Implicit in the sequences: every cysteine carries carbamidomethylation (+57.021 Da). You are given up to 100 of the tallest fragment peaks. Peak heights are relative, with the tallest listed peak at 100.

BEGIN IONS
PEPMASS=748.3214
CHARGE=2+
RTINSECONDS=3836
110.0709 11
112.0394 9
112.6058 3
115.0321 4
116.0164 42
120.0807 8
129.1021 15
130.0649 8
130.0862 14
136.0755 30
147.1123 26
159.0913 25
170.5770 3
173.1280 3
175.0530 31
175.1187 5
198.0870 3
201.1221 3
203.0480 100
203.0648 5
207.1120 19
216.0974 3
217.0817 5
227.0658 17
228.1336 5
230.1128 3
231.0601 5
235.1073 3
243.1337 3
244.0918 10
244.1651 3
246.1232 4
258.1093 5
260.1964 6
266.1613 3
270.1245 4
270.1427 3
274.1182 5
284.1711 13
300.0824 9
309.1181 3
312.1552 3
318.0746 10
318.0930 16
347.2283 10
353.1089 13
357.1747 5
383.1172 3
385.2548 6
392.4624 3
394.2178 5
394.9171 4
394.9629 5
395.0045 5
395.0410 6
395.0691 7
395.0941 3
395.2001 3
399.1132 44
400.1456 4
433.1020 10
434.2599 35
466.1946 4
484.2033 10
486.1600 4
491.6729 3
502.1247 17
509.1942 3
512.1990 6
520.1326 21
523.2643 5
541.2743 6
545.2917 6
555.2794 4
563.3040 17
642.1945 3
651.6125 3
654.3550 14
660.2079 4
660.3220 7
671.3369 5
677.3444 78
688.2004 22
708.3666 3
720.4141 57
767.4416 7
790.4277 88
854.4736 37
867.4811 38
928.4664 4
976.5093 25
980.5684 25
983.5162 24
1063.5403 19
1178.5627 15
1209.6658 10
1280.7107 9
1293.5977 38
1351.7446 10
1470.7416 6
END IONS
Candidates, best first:
  [Acetyl]-CDDSWLNESSIK (high, 99%)
Mods: acetylation on the N-terminus; Explained intensity: 54%; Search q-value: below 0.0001; Source protein: 14-3-3 protein, putative (G4LWW0)
Explained peaks:
| m/z | ion |
|---|---|
| 203.0480 | b1 |
| 790.4277 | y7 |
| 677.3444 | y6 |
| 1293.5977 | y11 |
| 434.2599 | y4 |
| 175.0530 | a1 |
| 147.1123 | y1 |
| 976.5093 | y8 |
| 159.0913 | imm W |
| 688.2004 | b5-18 |
| 520.1326 | b4 |
| 1063.5403 | y9 |
| 502.1247 | b4-18 |
| 563.3040 | y5 |
| 318.0930 | internal DDS |
| 1178.5627 | y10 |
| 129.1021 | y1-18 |
| 130.0862 | y1-17 |
| 347.2283 | y3 |
| 318.0746 | b2 |
| 244.0918 | internal NE |
| 433.1020 | b3 |
| 300.0824 | internal DDS-18 |
| 660.3220 | y6-17 |
| 260.1964 | y2 |
| 545.2917 | y5-18 |
| 357.1747 | internal LNE |
| 231.0601 | internal DD |
| 203.0648 | internal DS |
| 217.0817 | internal ES |
| 274.1182 | internal SW |
| 523.2643 | y9-18^2+ |
| 228.1336 | internal LN |
| 246.1232 | internal SW-28 |
| 201.1221 | internal SI |
| 216.0974 | internal NE-28 |
| 173.1280 | internal SI-28 |
Probable co-eluting peptide: AYQEASEIAATQLFPTHPIR [z=3] - y1 175.1187, b2 235.1073, y3 385.2548, y6 720.4141, y7 867.4811, y8 980.5684, y10 1209.6658, y11 1280.7107, y12 1351.7446

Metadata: Derived from Schistosoma mansoni. The sample: material: esophageal fragment of adult worm; time: adult, 45 days after mouse infection. The proteins underwent trypsin digestion. MS/MS acquired on Q Exactive HF.